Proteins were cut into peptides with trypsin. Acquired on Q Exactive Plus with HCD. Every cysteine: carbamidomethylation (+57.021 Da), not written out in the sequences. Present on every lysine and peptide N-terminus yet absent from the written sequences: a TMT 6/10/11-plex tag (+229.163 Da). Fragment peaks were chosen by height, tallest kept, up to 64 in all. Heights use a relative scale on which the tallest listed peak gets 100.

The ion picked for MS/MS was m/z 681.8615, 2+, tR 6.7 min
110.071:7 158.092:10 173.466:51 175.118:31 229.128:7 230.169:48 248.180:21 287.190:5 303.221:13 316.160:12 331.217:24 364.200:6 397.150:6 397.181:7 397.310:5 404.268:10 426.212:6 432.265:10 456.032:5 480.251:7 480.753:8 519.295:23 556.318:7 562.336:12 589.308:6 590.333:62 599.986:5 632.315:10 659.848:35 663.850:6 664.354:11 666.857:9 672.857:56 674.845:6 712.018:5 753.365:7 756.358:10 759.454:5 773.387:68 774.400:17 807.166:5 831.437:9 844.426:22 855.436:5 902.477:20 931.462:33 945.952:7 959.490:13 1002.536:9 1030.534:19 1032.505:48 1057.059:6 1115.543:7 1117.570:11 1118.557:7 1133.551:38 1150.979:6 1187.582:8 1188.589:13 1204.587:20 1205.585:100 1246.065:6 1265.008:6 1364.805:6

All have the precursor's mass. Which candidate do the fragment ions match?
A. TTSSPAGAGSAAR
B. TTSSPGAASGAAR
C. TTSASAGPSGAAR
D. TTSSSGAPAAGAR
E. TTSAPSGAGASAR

E: TTSAPSGAGASAR. b and y ions that find a matching peak: 13 for A, 11 for B, 12 for C, 9 for D and 15 for E.

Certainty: near certain, 99%
Matched peaks: 175.118 y1+ | 589.308 y7+ | 773.387 y9+ | 844.426 y10+ | 931.462 y11+ | 1032.505 y12+ | 331.217 b1+ | 432.265 b2+ | 519.295 b3+ | 590.333 b4+ | 831.437 b7+ | 902.477 b8+ | 959.490 b9+ | 1030.534 b10+ | 1117.570 b11+ | 158.092 y1-NH3+ | 229.128 y2-NH3+ | 316.160 y3-NH3+ | 756.358 y9-NH3+ | 303.221 a1+ | 404.268 a2+ | 562.336 a4+ | 1002.536 a10+ | 672.857 precursor-H2O++ | 230.169 whole tag